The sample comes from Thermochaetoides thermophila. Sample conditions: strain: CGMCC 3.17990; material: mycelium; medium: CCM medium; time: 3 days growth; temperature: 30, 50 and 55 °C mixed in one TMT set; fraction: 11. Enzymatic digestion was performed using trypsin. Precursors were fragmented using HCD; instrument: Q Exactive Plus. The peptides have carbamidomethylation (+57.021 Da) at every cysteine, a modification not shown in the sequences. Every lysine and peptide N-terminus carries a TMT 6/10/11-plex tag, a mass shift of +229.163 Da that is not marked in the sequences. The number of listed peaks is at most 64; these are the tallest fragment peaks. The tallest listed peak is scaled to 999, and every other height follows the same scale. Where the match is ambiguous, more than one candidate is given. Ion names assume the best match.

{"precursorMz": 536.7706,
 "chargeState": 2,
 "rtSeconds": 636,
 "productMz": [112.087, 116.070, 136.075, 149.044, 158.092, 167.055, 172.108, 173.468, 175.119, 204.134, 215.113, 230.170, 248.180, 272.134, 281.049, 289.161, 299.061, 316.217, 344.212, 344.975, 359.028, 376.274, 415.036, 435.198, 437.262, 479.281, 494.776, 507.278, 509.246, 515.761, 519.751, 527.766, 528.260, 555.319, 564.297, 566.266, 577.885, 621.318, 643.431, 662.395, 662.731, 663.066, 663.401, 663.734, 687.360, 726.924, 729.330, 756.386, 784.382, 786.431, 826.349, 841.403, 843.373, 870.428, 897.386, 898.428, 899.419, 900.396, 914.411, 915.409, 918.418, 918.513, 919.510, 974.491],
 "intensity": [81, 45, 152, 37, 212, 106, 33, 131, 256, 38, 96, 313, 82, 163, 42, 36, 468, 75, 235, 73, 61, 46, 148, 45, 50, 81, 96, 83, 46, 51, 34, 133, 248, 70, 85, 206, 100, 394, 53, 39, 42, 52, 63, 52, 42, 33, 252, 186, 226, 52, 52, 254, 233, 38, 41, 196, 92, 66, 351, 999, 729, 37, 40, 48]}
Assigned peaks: 175.12 y1 +R, 289.16 y3 +GG, 509.25 y5 +GY, 566.27 y6 +G, 729.33 y7 +Y, 344.21 b1 +N, 507.28 b2 +Y, 564.30 b3 +G, 621.32 b4 +G, 784.38 b5 +Y, 841.40 b6 +G, 898.43 b7 +G, 158.09 y1-NH3, 215.11 y2-NH3, 272.13 y3-NH3, 435.20 y4-NH3, 316.22 a1, 479.28 a2, 756.39 a5, 870.43 a7, 527.77 p-H2O++, 528.26 p-NH3++, 112.09 Imm-R-NH3, 136.08 Imm-Y, 230.17 cleaved tag
Interpretation: NYGGYGGR
Probability: 0.99
Molecular formula: C44[13C]4H70N13[15N]O14
Calculated monoisotopic mass: 1071.5300 Da
Precursor mass error: -3.2 ppm
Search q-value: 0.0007
Taxon: Chaetomium thermophilum
Neutral mass: 1071.527 Da